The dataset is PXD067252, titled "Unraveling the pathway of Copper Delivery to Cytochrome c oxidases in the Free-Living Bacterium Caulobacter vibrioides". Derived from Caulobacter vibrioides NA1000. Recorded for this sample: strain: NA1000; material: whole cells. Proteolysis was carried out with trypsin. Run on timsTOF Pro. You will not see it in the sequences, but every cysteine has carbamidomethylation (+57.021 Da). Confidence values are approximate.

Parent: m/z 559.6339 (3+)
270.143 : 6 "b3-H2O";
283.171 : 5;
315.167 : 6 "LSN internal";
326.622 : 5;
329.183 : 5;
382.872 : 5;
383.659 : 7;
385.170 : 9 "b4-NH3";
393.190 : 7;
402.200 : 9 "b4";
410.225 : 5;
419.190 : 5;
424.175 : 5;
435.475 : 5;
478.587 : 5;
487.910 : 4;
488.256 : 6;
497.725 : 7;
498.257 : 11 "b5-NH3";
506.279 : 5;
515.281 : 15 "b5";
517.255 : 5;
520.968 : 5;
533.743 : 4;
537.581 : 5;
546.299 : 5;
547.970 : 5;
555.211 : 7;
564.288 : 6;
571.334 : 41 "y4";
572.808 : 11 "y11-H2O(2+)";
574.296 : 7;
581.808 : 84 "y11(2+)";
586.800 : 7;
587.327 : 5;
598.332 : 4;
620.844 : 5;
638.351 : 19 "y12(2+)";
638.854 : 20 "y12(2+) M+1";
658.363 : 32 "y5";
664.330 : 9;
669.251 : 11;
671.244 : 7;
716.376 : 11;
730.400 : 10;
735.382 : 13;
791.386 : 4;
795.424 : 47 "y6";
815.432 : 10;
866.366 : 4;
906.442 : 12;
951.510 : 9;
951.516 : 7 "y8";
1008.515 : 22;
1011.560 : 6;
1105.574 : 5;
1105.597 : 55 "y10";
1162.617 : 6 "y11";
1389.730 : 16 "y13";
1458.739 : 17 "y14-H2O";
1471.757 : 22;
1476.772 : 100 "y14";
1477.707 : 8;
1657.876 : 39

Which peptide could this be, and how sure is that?
SLSNLGPGGVHSPLWR
Est. probability: 99%
Other possibilities: none

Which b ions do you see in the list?
b4 and b5.